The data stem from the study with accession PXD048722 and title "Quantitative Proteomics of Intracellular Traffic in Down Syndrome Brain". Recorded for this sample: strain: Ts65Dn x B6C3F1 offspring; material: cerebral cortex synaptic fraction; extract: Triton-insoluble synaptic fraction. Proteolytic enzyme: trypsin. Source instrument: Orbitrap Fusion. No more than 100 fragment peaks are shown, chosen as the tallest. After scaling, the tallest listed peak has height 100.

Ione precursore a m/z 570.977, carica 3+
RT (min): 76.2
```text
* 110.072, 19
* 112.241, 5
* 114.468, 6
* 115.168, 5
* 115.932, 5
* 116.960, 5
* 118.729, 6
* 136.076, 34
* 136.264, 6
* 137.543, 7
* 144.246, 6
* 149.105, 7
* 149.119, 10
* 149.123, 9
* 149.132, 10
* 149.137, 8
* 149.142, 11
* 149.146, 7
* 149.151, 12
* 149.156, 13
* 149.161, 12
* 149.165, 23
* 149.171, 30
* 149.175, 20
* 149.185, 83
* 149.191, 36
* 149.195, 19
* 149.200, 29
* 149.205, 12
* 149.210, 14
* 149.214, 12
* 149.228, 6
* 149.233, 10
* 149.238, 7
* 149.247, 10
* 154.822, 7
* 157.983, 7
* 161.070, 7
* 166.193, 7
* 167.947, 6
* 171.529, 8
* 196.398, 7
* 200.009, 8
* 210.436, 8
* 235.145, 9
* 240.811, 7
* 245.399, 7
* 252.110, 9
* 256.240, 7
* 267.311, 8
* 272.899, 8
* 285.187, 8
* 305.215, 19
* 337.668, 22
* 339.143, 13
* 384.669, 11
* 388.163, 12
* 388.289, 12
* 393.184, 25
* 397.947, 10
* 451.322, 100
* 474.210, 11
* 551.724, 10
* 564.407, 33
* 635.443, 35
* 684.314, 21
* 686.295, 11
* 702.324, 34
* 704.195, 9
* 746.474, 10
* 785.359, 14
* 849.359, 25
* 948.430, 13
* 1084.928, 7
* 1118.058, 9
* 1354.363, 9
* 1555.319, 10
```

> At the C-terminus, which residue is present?
K = lysine.

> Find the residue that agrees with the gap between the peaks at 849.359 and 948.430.
Measured gap 99.071 versus residue mass 99.068: a match to valine (V).

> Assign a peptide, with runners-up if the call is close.
YSHNSLM[Oxidation]VQAIK[TMTpro]
Chance of being right: 0.99

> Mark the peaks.
y1 451.322, y2 564.407, y3 635.443, b3 388.163, b6 702.324, b7 849.359, b8 948.430, y4-NH3 746.474, b6-H2O 684.314, b7-CH4SO 785.359, internal SHN 339.143, imm. H 110.072, imm. Y 136.076, cleaved tag 305.215

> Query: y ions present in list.
y1, y2 and y3.

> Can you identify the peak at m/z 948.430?
m/z 948.430 is labelled b8, which refers to the first 8 residues (YSHNSLMV), charge 1+.

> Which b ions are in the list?
b3, b6, b7 and b8.

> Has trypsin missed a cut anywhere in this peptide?
The peptide contains none.